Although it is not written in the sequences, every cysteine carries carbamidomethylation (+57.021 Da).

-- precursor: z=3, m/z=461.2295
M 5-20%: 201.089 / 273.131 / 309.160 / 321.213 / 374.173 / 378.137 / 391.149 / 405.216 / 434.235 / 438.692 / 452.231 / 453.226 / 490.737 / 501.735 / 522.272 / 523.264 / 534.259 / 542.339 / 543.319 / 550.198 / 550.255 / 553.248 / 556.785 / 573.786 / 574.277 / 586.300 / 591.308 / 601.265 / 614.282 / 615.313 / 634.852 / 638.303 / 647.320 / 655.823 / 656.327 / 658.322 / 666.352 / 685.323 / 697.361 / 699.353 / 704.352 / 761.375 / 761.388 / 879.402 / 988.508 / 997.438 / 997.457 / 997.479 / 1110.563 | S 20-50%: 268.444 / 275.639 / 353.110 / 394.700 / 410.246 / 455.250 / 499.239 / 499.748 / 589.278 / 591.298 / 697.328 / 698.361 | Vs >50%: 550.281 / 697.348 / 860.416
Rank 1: AEALHYFPMFR (0.99)
Bonds covered: 8 of 10; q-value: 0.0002; Source protein: Tungsten-containing aldehyde ferredoxin oxidoreductase (NEF87_000081, A0ABY6HJT9); Measured neutral mass: 1380.667 Da
Peak assignments: 201.089 [b(2)]; 275.639 [y(4)^2+]; 453.226 [y(3)]; 499.239 [y(7)^2+]; 522.272 [b(5)]; 550.281 [y(4)]; 591.298 [y(9)^2+]; 647.320 [y(10)-NH3^2+]; 655.823 [y(10)^2+]; 656.327 [y(10)^2+ iso1]; 685.323 [b(6)]; 697.348 [y(5)]; 860.416 [y(6)]; 997.479 [y(7)]; 1110.563 [y(8)]

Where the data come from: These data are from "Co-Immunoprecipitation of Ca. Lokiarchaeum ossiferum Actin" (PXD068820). The sample was sourced from Candidatus Lokiarchaeum ossiferum. Proteolytic enzyme: trypsin. Instrument for these spectra: timsTOF HT.